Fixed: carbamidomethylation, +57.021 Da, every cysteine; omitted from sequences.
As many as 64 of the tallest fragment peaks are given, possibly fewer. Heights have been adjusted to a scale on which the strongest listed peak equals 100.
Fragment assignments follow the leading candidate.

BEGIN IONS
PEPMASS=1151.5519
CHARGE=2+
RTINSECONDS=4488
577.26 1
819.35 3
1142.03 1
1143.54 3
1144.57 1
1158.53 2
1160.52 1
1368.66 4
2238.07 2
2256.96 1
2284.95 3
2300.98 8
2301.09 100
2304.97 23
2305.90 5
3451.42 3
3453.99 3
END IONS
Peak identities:
  819.35 y7
  1158.53 y10
  1368.66 y12
  577.26 b5
  1144.57 b10
Matches:
1. FNESVM[+15.9949]PIPLPEIGDNQEEK, tentative, 60%

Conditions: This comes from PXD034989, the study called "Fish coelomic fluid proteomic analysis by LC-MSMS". Protease used: trypsin. The experiment used timsTOF Pro as its mass spectrometer.